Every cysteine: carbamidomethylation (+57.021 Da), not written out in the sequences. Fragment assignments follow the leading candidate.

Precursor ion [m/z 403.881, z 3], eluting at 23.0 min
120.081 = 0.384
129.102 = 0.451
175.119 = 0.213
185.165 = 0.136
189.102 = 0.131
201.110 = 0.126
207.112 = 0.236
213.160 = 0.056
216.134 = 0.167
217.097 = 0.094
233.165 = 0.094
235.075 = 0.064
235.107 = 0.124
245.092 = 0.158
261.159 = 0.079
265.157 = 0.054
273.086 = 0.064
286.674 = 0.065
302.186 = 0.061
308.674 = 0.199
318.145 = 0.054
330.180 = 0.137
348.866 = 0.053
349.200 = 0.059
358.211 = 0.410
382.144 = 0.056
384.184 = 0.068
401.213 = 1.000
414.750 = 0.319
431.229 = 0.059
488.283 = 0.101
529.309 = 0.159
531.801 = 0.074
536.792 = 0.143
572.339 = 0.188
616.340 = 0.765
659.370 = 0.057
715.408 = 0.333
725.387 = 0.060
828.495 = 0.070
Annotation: 175.119 = y1, 401.213 = y3, 201.110 = y3 2+, 529.309 = y4, 265.157 = y4 2+, 616.340 = y5, 308.674 = y5 2+, 715.408 = y6, 358.211 = y6 2+, 828.495 = y7, 414.750 = y7 2+, 488.283 = y8 2+, 531.801 = y9 2+, 235.075 = b2, 382.144 = b3, 384.184 = y3-NH3, 349.200 = y6-H2O 2+, 318.145 = b3-CH4SO, 431.229 = b4-CH4SO, 185.165 = int LV-CO, 207.112 = int SF-CO, 213.160 = int LV, 216.134 = int SK, 217.097 = int SF-H2O, 233.165 = int FL-CO, 235.107 = int SF, 261.159 = int FL, 120.081 = immonium F
Best match: M[+15.9949]SFLVSKPER
Reliability: almost certain
Mods: oxidation on M1
Elemental formula: C53H88N14O16S
Calculated mass: 1208.6223 Da
Bond coverage: 8 of 9
Measured neutral mass: 1208.621 Da
Residues whose order the peaks leave open: P8-E9

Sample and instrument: Recorded for this sample: run type: standard; material: synthetic tryptic peptide pool. Acquired on Orbitrap Fusion ETD with HCD. Material: synthetic peptides.